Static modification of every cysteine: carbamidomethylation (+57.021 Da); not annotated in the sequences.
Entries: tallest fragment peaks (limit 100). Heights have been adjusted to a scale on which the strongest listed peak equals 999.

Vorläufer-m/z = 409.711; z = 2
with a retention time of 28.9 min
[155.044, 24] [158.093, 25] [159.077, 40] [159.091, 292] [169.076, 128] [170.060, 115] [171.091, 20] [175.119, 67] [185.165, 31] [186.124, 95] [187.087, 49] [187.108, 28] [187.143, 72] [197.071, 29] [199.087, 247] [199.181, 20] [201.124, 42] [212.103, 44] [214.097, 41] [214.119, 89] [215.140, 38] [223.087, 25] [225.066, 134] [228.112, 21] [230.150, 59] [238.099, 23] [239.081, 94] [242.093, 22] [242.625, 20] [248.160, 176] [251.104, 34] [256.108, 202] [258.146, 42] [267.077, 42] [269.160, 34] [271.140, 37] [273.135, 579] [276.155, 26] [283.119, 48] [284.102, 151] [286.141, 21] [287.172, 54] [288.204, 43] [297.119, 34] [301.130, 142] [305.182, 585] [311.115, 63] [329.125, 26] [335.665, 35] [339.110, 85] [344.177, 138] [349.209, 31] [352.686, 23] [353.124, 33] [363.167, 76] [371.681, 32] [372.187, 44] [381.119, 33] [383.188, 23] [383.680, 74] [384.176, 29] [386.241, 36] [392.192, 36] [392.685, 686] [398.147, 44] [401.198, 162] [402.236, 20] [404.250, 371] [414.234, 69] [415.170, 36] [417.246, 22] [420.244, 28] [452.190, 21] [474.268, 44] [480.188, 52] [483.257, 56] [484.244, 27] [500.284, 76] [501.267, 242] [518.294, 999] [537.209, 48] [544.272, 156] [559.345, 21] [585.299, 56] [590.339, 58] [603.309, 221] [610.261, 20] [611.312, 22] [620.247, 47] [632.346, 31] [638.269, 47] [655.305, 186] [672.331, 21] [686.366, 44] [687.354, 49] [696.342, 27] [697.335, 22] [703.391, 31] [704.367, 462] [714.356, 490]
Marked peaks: 248.160 y2 +TK; 305.182 y3 +G; 404.250 y4 +V; 518.294 y5 +N; 704.367 y6 +W; 352.686 y6(2+); 301.130 b2 +NW; 415.170 b3 +N; 230.150 y2-H2O; 287.172 y3-H2O; 386.241 y4-H2O; 500.284 y5-H2O; 501.267 y5-NH3; 686.366 y6-H2O; 687.354 y6-NH3; 344.177 y6-NH3(2+); 283.119 b2-H2O; 284.102 b2-NH3; 398.147 b3-NH3; 273.135 a2; 401.198 precursor-NH3(2+); 159.077 internal GT; 186.124 internal NV-CO; 214.119 internal NV; 258.146 internal VGT; 271.140 internal NVG; 372.187 internal NVGT; 159.091 immonium W
Candidate peptides:
1. NWNVGTK [near certain]
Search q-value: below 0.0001 | Protein: Succinyl-CoA ligase alpha subunit (sucD1, O67729) | Residues: 24-30 | Species: Aquifex aeolicus | Stretches of unproven order: T6-K7

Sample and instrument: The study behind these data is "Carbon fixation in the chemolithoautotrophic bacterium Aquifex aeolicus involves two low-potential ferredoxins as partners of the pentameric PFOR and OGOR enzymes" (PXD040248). Source organism: Aquifex aeolicus. Conditions of this sample: strain: VF5; material: cells; medium: SME mineral medium with thiosulfate under H2/CO2; time: late exponential phase; extract: total protein extract (5% SDS), S-Trap digestion. The peptides result from digestion with trypsin. Instrument: Q Exactive, HCD.